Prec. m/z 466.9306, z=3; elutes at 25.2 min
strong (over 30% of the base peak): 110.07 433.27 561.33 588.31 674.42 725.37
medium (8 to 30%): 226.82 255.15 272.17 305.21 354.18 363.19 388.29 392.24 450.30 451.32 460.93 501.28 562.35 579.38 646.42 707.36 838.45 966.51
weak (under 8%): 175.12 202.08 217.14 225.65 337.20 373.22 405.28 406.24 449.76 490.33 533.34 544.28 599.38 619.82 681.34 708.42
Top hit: (tmtpro)-QQLHSQTPR
Confidence in the match: 0.99
PTMs: a TMTpro tag on the N-terminus
Matched intensity: 78%
Bonds covered: 8 of 8
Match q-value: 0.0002
Neutral mass: 1397.770 Da
Order taken from the database: none
Annotation: 110.07 = Imm-H; 175.12 = y1; 255.15 = y2-NH3; 272.17 = y2; 305.21 = cleaved tag; 354.18 = y6-H2O 2+; 363.19 = y6 2+; 373.22 = y3; 405.28 = a1; 406.24 = b4 2+; 433.27 = b1; 449.76 = b5 2+; 460.93 = parent-H2O 3+; 501.28 = y4; 533.34 = a2; 561.33 = b2; 588.31 = y5; 646.42 = a3; 674.42 = b3; 707.36 = y6-H2O; 725.37 = y6; 838.45 = y7; 966.51 = y8

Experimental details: Enzyme: trypsin. Instrument | Orbitrap Fusion Lumos.